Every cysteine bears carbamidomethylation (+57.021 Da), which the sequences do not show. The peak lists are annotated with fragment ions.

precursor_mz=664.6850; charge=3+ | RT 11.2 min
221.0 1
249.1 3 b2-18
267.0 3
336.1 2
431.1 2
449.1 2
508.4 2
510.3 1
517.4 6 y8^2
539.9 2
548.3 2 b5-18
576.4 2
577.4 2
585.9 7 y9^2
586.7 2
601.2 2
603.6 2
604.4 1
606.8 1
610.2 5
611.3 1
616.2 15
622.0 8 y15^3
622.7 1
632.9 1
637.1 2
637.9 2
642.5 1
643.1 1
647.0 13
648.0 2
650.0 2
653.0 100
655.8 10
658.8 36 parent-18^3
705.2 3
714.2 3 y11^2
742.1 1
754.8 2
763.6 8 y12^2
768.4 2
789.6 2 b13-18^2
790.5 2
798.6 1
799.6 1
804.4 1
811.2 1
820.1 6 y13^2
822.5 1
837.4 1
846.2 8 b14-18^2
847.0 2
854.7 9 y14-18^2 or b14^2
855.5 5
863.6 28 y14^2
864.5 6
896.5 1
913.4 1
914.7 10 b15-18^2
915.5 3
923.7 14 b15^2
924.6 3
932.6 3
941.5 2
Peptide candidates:
1. EHSIVQKHHQEEIIHK (99%)
Modifications: none
Molecular formula: C87H138N28O26
Calculated monoisotopic mass: 1991.0337 Da
Explained intensity: 40%
Cleavages seen: 8 of 15
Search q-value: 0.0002
Residues the ladder does not order: Q6-K7, H9-H15

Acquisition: The sample: run type: standard; material: synthetic tryptic peptide pool. Mass spectrometer Orbitrap Fusion ETD, fragmentation CID. Fragment tolerance: 0.5 m/z. Source: synthetic peptides.